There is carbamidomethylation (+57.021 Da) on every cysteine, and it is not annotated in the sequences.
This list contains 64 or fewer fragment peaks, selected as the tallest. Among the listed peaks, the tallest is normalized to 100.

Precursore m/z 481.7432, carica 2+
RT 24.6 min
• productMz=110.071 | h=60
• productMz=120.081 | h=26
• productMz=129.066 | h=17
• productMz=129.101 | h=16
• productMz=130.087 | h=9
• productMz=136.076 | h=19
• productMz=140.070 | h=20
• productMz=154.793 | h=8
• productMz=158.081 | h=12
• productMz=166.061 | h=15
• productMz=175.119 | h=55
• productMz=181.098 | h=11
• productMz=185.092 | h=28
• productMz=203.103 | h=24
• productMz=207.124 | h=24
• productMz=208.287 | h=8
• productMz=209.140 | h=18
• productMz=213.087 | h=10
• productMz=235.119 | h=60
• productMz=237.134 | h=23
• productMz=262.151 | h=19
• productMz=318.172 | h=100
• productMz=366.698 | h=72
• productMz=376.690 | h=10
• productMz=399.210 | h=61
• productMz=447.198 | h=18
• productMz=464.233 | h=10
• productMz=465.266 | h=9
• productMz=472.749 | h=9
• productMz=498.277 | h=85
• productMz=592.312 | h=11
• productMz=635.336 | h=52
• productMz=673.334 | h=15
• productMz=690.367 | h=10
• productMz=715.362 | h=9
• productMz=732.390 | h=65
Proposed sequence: ETPHVHSR
Estimated confidence: high
Molecular formula: C40H63N15O13; Monoisotopic mass: 961.4730 Da; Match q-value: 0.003; Protein's organism: Homo sapiens; Peptide ends: one end was not made by the enzyme; Order not shown by the fragments: E1-T2
Fragment ions: 110.071 -> imm(H), 175.119 -> y1, 203.103 -> a2, 207.124 -> internal PH-CO, 209.140 -> internal HV-CO, 213.087 -> b2-H2O, 235.119 -> internal PH, 237.134 -> internal HV, 262.151 -> y2, 318.172 -> y5²⁺, 366.698 -> y6²⁺, 399.210 -> y3, 447.198 -> b4-H2O, 498.277 -> y4, 635.336 -> y5, 715.362 -> y6-NH3, 732.390 -> y6

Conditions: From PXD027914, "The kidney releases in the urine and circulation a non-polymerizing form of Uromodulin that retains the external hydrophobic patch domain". The sample originates from Homo sapiens. The sample: material: urine; method: Orbitrap Exploris 480, FAIMS 3 compensation voltages, 180 min gradient. The proteins were cleaved with trypsin. Fragmentation method: HCD.